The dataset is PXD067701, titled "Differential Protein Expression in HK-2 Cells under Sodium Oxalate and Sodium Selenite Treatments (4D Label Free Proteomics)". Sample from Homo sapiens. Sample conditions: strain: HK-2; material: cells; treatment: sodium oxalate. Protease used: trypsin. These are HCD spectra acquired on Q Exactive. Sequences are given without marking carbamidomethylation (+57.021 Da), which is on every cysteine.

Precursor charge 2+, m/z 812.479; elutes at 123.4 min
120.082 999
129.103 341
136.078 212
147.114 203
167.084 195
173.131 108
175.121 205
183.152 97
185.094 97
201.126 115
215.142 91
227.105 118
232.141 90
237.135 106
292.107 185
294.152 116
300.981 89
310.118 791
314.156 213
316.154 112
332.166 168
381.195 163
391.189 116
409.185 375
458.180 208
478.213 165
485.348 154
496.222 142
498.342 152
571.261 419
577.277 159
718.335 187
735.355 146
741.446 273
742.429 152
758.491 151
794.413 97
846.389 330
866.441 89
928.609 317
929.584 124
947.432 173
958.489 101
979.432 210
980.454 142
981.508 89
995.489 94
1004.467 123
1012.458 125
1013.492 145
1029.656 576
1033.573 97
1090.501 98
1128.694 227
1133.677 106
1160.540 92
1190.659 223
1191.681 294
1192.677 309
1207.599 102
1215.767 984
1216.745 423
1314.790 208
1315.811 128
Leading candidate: GDHVSVTGIFLPILR, firm, 99%
Formula: C75H122N20O20 | Explained intensity: 47% | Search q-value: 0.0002 | Protein: DNA replication licensing factor MCM7 (MCM7, P33993) | Taxon: Homo sapiens | Order not shown by the fragments: G1-H3, G8-I9, P12-L14
Identified fragments: [(120.082, "imm F"), (173.131, "int VT-CO"), (175.121, "y1"), (201.126, "int VT"), (237.135, "int HV"), (292.107, "b3-H2O"), (310.118, "b3"), (409.185, "b4"), (478.213, "b5-H2O"), (496.222, "b5"), (498.342, "y4"), (577.277, "b6-H2O"), (735.355, "b8-H2O"), (758.491, "y6"), (866.441, "b9"), (928.609, "y8"), (995.489, "b10-H2O"), (1013.492, "b10"), (1029.656, "y9"), (1128.694, "y10"), (1215.767, "y11"), (1314.790, "y12")]